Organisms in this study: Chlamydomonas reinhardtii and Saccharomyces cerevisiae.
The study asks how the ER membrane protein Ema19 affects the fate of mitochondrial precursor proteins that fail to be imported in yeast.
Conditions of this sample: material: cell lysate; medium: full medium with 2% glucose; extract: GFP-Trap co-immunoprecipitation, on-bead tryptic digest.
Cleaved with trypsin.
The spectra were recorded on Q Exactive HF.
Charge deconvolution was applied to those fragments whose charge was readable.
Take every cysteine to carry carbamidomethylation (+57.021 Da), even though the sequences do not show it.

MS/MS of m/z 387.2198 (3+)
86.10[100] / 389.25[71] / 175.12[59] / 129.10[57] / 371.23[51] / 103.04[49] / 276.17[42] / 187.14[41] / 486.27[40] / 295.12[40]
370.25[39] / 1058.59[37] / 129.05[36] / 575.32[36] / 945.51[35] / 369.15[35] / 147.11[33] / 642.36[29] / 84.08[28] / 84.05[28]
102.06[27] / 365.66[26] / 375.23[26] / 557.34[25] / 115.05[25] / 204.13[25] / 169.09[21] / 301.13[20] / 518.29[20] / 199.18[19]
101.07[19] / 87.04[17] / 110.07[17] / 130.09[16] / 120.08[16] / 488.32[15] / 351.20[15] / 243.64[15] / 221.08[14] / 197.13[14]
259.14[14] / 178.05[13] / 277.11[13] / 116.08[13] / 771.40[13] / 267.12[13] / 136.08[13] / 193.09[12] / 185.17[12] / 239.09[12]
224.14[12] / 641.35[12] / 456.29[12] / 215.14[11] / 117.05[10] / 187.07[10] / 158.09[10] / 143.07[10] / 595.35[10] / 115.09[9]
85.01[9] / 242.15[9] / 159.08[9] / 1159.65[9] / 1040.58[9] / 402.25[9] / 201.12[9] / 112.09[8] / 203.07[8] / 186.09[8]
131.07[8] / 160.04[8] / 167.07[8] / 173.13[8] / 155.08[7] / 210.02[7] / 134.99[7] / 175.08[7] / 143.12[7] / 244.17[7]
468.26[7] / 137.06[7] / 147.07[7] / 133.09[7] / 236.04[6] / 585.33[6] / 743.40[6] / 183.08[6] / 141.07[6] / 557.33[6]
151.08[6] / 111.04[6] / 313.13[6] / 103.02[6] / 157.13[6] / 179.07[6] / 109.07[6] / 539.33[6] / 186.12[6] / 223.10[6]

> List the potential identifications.
TLRDVGELTR - 99%

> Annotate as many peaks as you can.
175.12	y1
276.17	y2
389.25	y3
518.29	y4
575.32	y5
945.51	y8
1058.59	y9
215.14	b2
186.12	b3^2
486.27	b4
243.64	b4^2
585.33	b5
642.36	b6
771.40	b7
158.09	y1-17
259.14	y2-17
1040.58	y9-18
197.13	b2-18
468.26	b4-18
187.14	a2
557.34	a5
1159.65	p
84.05	imm E-18
86.10	imm L/I
102.06	imm E
112.09	imm R-17

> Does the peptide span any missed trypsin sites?
1, namely after R3.

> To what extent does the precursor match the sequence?
The error is +1.6 ppm relative to the theoretical m/z of 387.2192.

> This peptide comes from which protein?
Dolichyl-diphosphooligosaccharide--protein glycosyltransferase subunit STT3 (STT3, P39007, Saccharomyces cerevisiae), residues 691 to 700.

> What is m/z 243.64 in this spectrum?
The peak at m/z 243.64 is assigned to b4^2, which represents the first 4 residues (TLRD), charge 2+.